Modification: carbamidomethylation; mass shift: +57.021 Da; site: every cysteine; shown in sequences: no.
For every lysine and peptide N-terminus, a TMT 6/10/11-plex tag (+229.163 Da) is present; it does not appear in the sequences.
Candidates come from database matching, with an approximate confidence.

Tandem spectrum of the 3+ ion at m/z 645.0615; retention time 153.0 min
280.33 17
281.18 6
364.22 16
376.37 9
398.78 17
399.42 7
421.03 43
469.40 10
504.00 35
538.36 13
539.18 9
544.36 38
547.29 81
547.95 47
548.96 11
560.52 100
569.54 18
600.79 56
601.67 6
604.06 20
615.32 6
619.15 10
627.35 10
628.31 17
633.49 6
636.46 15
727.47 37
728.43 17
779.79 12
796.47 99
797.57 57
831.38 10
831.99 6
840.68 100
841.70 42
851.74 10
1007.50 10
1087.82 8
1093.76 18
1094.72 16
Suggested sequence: ILTAVLPSLPIENAPR
Reliability: 0.90
Not ruled out: none close
PTMs: only the fixed ones
Share of listed intensity explained: 71%
Bonds covered: 6 of 15
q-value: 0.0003
Protein match: E3 ubiquitin-protein ligase HERC2 (PAPYR_6903, A0ABQ8UH86)
Protein positions: 1458-1473
Taxon: Paratrimastix pyriformis
What each peak is:
398.78  y7^2
421.03  b6^2
469.40  b7^2
504.00  b8-H2O^2
538.36  y10-H2O^2
547.29  y10^2
560.52  b9-H2O^2
569.54  b9^2
604.06  y11^2
628.31  b4
727.47  b5
728.43  b5 M+1
796.47  y7
797.57  y7 M+1
831.38  b14^2
840.68  b6
841.70  b6 M+1
1093.76  y10
1094.72  y10 M+1

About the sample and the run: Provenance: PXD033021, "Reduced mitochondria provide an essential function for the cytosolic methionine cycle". Sample from Paratrimastix pyriformis. Conditions of this sample: material: cells; tmt channels: differential centrifugation subcellular fractions (LOPIT). The sample was digested using trypsin. Measured on Orbitrap Fusion (CID). Fragments were measured at unit resolution, so match them within 0.5 m/z.